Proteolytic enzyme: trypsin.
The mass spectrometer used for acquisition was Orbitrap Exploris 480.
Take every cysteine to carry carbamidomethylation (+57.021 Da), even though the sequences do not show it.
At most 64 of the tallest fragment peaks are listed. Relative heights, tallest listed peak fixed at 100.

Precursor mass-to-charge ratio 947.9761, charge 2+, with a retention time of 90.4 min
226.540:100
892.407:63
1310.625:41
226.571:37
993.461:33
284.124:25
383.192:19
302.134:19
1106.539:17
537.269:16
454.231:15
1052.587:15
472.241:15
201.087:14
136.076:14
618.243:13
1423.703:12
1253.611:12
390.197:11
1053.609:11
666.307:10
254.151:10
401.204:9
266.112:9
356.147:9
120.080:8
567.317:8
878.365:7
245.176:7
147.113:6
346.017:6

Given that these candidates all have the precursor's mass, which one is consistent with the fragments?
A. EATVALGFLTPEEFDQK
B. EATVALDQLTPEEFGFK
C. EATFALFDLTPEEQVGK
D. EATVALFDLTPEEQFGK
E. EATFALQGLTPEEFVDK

A

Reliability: 99%
Ion assignments: y1 147.113, y3 390.197, y4 537.269, y5 666.307, y7 892.407, y8 993.461, y9 1106.539, y10 1253.611, y11 1310.625, y12 1423.703, b2 201.087, b3 302.134, b4 401.204, b5 472.241, b3-H2O 284.124, b4-H2O 383.192, b5-H2O 454.231, b6-H2O 567.317, PEE internal 356.147, PEEFD internal 618.243, Imm-F 120.080